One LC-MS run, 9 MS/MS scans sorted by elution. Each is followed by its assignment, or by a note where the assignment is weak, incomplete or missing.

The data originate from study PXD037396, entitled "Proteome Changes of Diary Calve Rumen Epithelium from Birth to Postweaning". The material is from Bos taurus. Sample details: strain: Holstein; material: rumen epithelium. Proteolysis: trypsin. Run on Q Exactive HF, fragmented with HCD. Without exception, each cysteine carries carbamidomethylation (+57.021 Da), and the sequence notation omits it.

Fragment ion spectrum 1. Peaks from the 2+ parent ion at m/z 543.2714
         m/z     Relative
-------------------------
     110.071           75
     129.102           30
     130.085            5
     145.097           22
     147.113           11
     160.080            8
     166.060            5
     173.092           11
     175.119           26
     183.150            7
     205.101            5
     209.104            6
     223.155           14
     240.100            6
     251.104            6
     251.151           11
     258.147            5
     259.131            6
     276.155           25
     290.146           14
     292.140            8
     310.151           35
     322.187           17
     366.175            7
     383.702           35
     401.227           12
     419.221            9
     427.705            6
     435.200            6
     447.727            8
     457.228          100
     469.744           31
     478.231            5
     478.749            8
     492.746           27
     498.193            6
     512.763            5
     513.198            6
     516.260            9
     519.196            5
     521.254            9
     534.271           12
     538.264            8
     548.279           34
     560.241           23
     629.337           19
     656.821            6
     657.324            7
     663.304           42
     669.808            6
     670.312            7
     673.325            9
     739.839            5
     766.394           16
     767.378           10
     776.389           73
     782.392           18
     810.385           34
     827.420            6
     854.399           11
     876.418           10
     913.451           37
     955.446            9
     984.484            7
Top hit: TAHIDIHKE with a sodium ion in place of a proton (+21.982 Da); the site is not settled 90%
Measured neutral mass: 1084.528 Da
Labelled peaks: 276.155 [y2 +KE], 663.304 [y5 +D[+21.9819]IH], 776.389 [y6 +I], 913.451 [y7 +H], 457.228 [y7^2+], 984.484 [y8 +A], 492.746 [y8^2+], 173.092 [b2 +TA], 310.151 [b3 +H], 560.241 [b5 +ID[+21.9819]], 673.325 [b6 +I], 810.385 [b7 +H], 469.744 [b8^2+ +K], 258.147 [y2-18], 259.131 [y2-17], 292.140 [b3-18], 145.097 [a2], 782.392 [a7], 209.104 [int AH], 223.155 [int HI-28], 251.151 [int HI], 322.187 [int AHI], 110.071 [immonium H]

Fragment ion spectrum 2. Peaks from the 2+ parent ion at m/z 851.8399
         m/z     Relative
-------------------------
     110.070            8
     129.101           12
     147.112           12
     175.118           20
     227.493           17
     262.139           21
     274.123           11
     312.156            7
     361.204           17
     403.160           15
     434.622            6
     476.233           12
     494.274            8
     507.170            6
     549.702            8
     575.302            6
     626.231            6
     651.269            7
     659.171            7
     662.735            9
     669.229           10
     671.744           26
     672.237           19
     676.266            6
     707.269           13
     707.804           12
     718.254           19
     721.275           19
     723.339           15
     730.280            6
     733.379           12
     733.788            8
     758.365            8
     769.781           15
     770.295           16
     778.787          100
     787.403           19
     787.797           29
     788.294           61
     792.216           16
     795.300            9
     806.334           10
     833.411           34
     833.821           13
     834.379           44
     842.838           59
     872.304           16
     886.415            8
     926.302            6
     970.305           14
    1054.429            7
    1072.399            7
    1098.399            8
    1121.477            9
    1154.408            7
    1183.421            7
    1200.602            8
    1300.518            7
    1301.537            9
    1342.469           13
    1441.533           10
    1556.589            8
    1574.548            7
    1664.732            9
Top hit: LCEVEEGDKEDVDK plus a calcium ion in place of two protons (+37.947 Da), site not determined 90%
Measured neutral mass: 1701.665 Da
Labelled peaks: 147.112 [y1 +K], 262.139 [y2 +D], 361.204 [y3 +V], 476.233 [y4 +D], 733.379 [y6 +KE], 1300.518 [y11], 795.300 [y13^2+ +CE], 274.123 [b2 +LC], 403.160 [b3 +E], 669.229 [b5 +VE[+37.9469]], 970.305 [b8 +EGD], 1098.399 [b9 +K], 549.702 [b9^2+], 1342.469 [b11 +ED], 671.744 [b11^2+], 1441.533 [b12 +V], 721.275 [b12^2+], 1556.589 [b13 +D], 778.787 [b13^2+], 129.101 [y1-18], 1183.421 [y10-18], 662.735 [b11-18^2+], 769.781 [b13-18^2+], 842.838 [p-18^2+]

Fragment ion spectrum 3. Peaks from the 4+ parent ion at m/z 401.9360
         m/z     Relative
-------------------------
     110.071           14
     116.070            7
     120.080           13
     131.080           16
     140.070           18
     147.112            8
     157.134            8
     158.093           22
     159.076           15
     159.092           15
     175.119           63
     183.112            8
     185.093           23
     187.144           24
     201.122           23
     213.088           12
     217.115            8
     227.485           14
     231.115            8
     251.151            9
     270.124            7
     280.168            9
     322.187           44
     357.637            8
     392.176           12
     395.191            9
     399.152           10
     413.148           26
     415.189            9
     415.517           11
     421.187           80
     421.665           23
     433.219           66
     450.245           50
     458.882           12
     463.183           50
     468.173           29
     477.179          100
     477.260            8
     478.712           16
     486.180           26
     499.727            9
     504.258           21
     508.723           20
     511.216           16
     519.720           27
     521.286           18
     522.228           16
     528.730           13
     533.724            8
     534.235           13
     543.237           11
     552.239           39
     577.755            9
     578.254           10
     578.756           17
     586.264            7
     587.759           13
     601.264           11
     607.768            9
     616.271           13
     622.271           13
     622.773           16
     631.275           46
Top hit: ETISASSEQLAQFR with a calcium ion in place of two protons (+37.947 Da) (unlocalised) 90%
Measured neutral mass: 1603.715 Da
Labelled peaks: 175.119 [y1 +R], 322.187 [y2 +F], 450.245 [y3 +Q], 521.286 [y4 +A], 508.723 [y8^2+], 552.239 [y9^2+ +S], 587.759 [y10^2+ +A], 631.275 [y11^2+ +S], 158.093 [y1-17], 433.219 [y3-17], 217.115 [y3-17^2+], 504.258 [y4-17], 499.727 [y8-18^2+], 543.237 [y9-18^2+], 578.756 [y10-18^2+], 622.271 [y11-18^2+], 622.773 [y11-17^2+], 213.088 [b2-18], 120.080 [immonium F]

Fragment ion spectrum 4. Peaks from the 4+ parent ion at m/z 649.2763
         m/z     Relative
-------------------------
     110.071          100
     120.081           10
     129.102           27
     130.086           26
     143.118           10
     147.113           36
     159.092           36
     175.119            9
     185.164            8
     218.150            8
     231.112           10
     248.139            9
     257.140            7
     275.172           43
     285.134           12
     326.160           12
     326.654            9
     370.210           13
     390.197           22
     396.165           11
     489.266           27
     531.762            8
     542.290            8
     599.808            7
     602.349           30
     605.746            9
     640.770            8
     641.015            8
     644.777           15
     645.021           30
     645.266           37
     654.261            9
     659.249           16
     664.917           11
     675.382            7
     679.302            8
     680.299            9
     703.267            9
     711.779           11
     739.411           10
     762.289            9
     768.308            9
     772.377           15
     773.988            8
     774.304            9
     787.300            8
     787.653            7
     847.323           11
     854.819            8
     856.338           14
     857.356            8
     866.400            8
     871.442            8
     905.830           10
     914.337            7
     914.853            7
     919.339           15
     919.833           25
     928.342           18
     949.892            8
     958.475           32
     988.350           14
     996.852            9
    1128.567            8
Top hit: QFHFHWGITDDCGSEHLVDGAK, carrying a calcium ion in place of two protons (+37.947 Da) at an undetermined site 40%
Measured neutral mass: 2593.076 Da
Labelled peaks: 147.113 [y1 +K], 218.150 [y2 +A], 275.172 [y3 +G], 390.197 [y4 +D], 489.266 [y5 +V], 602.349 [y6 +L], 739.411 [y7 +H], 370.210 [y7^2+], 856.338 [y16^2+], 654.261 [b10^2+], 711.779 [b11^2+ +D], 928.342 [b15^2+], 664.917 [b16^3+ +H], 773.988 [b19^3+ +LVD], 129.102 [y1-18], 130.086 [y1-17], 762.289 [y14-18^2+], 396.165 [b3-17], 679.302 [b5-18], 680.299 [b5-17], 645.266 [b10-18^2+], 703.267 [b11-17^2+], 854.819 [b14-18^2+], 919.339 [b15-18^2+], 919.833 [b15-17^2+], 988.350 [b16-17^2+], 248.139 [a2], 644.777 [p-18^4+], 645.021 [p-17^4+], 257.140 [int FH-28], 285.134 [int FH], 110.071 [immonium H], 120.081 [immonium F], 159.092 [immonium W]

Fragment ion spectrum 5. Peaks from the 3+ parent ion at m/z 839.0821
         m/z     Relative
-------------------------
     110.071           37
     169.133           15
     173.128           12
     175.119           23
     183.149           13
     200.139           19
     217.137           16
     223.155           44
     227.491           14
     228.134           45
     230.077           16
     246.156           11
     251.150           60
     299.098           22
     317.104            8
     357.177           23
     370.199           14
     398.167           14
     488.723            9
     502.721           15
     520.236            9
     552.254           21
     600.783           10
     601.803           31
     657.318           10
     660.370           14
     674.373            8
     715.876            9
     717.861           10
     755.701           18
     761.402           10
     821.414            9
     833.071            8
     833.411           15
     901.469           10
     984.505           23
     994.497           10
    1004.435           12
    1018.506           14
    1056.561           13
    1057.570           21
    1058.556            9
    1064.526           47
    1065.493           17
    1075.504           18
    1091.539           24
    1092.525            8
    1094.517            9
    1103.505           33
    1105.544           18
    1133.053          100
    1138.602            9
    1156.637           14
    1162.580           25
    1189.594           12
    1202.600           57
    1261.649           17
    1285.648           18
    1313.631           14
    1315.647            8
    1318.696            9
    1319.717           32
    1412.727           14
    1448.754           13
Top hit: unassigned
Measured neutral mass: 2514.224 Da

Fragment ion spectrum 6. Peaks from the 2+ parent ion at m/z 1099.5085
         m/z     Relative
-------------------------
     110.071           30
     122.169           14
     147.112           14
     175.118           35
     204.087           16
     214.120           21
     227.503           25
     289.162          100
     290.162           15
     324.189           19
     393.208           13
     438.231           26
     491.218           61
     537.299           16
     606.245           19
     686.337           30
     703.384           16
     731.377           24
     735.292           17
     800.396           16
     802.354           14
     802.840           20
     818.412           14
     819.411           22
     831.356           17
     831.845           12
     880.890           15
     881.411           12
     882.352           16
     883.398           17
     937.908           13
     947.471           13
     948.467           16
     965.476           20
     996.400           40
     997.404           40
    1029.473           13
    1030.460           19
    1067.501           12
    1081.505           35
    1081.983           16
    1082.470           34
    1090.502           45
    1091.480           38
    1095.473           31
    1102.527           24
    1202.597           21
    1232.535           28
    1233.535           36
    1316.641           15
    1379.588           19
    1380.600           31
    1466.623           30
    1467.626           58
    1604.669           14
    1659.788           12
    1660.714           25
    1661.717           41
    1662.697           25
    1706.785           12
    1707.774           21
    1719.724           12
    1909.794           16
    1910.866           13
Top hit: unidentified
Measured neutral mass: 2197.002 Da

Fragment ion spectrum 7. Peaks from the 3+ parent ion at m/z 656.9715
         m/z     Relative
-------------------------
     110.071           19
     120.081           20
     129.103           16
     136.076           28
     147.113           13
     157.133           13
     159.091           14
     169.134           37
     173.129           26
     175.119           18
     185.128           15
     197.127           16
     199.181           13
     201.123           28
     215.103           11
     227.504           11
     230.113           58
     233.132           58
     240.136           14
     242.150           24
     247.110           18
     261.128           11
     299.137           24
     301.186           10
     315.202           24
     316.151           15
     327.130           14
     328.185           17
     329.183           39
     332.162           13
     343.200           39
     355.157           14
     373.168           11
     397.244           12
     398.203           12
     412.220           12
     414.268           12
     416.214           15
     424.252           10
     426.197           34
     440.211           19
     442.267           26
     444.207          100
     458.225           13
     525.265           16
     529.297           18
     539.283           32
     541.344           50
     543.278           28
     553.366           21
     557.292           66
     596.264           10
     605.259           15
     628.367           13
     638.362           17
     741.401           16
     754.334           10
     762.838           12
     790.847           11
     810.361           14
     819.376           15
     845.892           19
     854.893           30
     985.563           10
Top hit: M[+15.9949]IALSIDSVEDHLAWSK, carrying a calcium ion in place of two protons (+37.947 Da) at an undetermined site 40%
Measured neutral mass: 1967.893 Da
Labelled peaks: 147.113 [y1 +K], 741.401 [y6], 605.259 [y10^2+], 762.838 [y13^2+ +SID], 819.376 [y14^2+ +L], 854.893 [y15^2+ +A], 261.128 [b2 +M[+15.9949]I], 332.162 [b3 +A], 129.103 [y1-18], 596.264 [y10-18^2+], 810.361 [y14-18^2+], 845.892 [y15-18^2+], 197.127 [b2-64], 233.132 [a2], 110.071 [immonium H], 159.091 [immonium W]

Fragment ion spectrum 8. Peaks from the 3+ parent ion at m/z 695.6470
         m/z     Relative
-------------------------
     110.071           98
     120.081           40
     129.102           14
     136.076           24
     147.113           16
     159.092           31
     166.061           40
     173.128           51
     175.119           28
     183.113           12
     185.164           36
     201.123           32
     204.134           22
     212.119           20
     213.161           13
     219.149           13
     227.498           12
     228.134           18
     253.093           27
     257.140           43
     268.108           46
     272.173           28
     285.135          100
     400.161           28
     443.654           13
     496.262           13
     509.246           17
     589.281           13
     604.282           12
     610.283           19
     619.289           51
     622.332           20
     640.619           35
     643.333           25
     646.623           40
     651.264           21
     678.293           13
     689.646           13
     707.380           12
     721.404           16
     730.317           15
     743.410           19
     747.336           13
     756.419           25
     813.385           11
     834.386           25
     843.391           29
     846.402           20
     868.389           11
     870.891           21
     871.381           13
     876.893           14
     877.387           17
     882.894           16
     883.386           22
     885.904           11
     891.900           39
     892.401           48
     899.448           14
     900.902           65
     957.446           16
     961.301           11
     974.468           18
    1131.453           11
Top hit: FHDYLGDSWGILFSHPR and a calcium ion in place of two protons (+37.947 Da), position not fixed by the fragments 90%
Measured neutral mass: 2083.919 Da
Labelled peaks: 175.119 [y1 +R], 272.173 [y2 +P], 496.262 [y4 +SH], 643.333 [y5 +F], 756.419 [y6 +L], 843.391 [y14^2+], 900.902 [y15^2+ +D], 646.623 [y16^3+ +H], 285.135 [b2 +FH], 400.161 [b3 +D], 443.654 [b7^2+], 834.386 [y14-18^2+], 891.900 [y15-18^2+], 892.401 [y15-17^2+], 257.140 [a2], 689.646 [p-18^3+], 253.093 [int HD], 110.071 [immonium H], 120.081 [immonium F], 136.076 [immonium Y], 159.092 [immonium W]

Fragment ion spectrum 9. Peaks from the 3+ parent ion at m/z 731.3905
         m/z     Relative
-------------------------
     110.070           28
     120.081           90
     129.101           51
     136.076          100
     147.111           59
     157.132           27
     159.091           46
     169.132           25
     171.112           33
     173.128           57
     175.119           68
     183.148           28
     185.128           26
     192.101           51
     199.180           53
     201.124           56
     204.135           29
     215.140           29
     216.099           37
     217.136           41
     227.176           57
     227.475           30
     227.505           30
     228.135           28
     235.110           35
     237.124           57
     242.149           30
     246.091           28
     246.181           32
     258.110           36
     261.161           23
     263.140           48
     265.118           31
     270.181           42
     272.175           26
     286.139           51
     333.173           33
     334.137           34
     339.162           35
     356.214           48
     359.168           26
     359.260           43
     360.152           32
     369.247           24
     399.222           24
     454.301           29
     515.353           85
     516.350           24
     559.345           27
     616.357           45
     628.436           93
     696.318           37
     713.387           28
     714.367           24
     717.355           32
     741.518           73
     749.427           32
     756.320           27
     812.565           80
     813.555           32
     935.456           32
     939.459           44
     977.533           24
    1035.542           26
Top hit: YTSFADAASQAD[-18.0106]GLALIGVLVK 20%; alternatively YTSFADAAS[-18.0106]QADGLALIGVLVK 15%
These differ only in where the modification sits.
Measured neutral mass: 2191.150 Da
Labelled peaks, assuming the first: 147.111 [y1 +K], 246.181 [y2 +V], 359.260 [y3 +L], 515.353 [y5 +GV], 628.436 [y6 +I], 741.518 [y7 +L], 812.565 [y8 +A], 265.118 [b2 +YT], 756.320 [b7], 129.101 [y1-18], 334.137 [b3-18], 237.124 [a2], 242.149 [int GLA], 258.110 [int ADA], 270.181 [int IGV], 369.247 [int GVLV], 120.081 [immonium F], 136.076 [immonium Y]